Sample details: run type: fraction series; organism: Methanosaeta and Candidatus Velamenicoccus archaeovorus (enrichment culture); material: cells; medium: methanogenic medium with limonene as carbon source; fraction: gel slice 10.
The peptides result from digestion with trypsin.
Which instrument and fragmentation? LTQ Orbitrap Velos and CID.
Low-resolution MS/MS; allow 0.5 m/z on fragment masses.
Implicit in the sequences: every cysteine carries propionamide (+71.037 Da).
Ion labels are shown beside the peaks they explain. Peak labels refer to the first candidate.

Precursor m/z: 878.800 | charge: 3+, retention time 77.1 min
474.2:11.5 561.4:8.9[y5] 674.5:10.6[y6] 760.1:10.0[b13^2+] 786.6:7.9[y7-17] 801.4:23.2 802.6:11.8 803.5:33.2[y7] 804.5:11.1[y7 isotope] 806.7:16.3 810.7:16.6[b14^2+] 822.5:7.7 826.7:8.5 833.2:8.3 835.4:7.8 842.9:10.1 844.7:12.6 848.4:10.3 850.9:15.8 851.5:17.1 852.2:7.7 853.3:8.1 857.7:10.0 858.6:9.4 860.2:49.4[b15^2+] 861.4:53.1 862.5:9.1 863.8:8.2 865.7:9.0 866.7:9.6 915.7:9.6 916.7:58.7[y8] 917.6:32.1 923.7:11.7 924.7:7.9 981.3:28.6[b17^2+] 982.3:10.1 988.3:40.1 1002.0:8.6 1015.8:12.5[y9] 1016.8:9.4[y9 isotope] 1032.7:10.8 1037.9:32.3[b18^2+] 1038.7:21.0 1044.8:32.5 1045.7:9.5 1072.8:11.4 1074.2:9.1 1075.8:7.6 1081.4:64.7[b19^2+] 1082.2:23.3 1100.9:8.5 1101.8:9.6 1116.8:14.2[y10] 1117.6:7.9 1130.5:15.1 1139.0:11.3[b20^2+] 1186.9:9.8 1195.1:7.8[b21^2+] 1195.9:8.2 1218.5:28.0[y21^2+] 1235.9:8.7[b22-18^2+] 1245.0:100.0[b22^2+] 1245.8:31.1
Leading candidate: AKIEDMIKEIESMTVLELSDLVK [0.99]
Chemical formula: C115H200N26O39S2
Bond coverage: 11 of 22
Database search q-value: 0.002
Precursor neutral mass: 2633.378 Da
Stretches of unproven order: A1-K2, I3-M13